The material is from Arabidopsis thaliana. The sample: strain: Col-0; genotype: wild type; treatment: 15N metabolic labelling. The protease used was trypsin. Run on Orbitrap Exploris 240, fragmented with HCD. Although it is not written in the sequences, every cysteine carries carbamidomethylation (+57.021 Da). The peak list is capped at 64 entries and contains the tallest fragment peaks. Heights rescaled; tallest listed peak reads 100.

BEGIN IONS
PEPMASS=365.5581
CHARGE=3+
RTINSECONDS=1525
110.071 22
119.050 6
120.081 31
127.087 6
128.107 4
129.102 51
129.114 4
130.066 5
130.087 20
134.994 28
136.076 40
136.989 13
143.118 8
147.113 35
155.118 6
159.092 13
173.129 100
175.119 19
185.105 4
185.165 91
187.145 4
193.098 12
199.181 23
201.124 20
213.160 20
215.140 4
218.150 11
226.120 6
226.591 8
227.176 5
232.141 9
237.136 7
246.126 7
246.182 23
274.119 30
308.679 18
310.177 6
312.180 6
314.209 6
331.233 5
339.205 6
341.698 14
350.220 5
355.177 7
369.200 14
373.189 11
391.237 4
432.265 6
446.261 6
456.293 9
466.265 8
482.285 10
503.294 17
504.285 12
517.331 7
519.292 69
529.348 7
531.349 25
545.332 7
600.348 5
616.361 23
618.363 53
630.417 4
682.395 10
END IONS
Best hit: TVLVHVIGEK
P(correct): 0.99
Alternatives: nothing close
Mods: none; Molecular formula: C50H87N13O14; Calculated mass: 1093.6495 Da; Error: +2.7 ppm; Intensity explained: 28%; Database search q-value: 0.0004; Observed mass: 1093.652 Da; Residues the ladder does not order: T1-V2, I7-E9
Fragment ions:
m/z 110.071: Imm-H
m/z 129.102: y1-H2O+
m/z 130.066: y2-NH3++
m/z 130.087: y1-NH3+
m/z 147.113: y1+
m/z 173.129: a2+
m/z 201.124: b2+
m/z 314.209: b3+
m/z 341.698: y6++
m/z 350.220: internal LVH
m/z 391.237: y7++
m/z 446.261: y4+
m/z 545.332: y5+
m/z 682.395: y6+